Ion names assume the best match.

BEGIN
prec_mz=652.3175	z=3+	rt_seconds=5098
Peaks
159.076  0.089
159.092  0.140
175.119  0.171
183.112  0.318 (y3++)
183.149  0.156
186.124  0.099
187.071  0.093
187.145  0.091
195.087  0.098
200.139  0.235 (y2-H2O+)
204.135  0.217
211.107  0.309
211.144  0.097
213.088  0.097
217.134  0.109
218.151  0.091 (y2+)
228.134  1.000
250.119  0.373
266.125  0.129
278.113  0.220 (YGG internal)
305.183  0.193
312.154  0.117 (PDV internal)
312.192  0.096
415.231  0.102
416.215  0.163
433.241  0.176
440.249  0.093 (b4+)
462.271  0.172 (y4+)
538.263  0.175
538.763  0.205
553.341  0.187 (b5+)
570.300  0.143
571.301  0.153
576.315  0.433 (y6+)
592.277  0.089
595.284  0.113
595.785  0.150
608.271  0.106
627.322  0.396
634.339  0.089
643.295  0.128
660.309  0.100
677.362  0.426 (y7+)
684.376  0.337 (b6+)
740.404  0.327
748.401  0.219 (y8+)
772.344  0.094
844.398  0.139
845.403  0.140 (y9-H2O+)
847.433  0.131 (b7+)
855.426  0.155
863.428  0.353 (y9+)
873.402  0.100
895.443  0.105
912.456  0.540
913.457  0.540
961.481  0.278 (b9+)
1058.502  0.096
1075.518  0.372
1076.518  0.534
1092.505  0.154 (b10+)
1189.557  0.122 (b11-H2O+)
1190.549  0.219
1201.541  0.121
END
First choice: KPDVIMYGGMDATGGPFAK (prob. 0.99)
Monoisotopic mass: 1953.9329 Da
Intensity explained: 30%
Bond coverage: 12 of 18
Organism: Cupriavidus metallidurans
Residues the ladder does not order: K1-V4, A18-K19

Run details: The sample was prepared from Cupriavidus metallidurans CH34. The sample: medium: Tris-buffered mineral salt medium with sodium gluconate. The protease used was trypsin. Data were collected with HCD fragmentation on Orbitrap Exploris 480.